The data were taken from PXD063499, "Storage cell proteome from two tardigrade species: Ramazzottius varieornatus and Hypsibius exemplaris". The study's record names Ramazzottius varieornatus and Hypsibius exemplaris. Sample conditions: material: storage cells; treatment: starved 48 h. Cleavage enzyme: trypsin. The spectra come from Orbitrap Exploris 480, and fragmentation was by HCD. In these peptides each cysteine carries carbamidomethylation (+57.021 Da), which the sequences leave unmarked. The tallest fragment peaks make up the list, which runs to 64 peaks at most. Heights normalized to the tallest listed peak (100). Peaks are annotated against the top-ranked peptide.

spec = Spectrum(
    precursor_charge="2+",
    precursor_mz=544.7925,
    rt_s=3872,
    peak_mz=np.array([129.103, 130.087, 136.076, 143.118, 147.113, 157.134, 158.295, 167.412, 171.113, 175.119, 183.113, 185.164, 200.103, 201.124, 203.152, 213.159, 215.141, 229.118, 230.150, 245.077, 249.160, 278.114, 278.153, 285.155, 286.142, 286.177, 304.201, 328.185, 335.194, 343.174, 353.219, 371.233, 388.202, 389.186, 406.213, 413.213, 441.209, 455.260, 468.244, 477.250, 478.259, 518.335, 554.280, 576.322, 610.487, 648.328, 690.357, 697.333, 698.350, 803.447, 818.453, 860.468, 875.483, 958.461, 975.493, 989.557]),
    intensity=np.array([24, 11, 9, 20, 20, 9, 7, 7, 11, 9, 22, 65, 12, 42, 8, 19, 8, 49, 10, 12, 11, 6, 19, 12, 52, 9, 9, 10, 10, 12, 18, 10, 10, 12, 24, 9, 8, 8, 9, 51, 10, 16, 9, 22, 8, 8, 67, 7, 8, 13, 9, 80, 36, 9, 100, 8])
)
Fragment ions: 147.113 = y1, 278.153 = y2, 406.213 = y3, 477.250 = y4, 576.322 = y5, 690.357 = y6, 803.447 = y7, 860.468 = y8, 975.493 = y9, 229.118 = b2, 286.142 = b3, 129.103 = y1-H2O, 130.087 = y1-NH3, 388.202 = y3-H2O, 389.186 = y3-NH3, 958.461 = y9-NH3, 201.124 = a2, 143.118 = int(GL-CO), 171.113 = int(GL), 200.103 = int(AQ), 285.155 = int(GLN), 413.213 = int(NVAQ)
Matches: {"IDGLNVAQMK": "almost certain"}
Modifications: none | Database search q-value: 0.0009 | From protein: HSP90-1 (RvY_05327-1, A0A1D1UUN8) | Position in protein: 66-75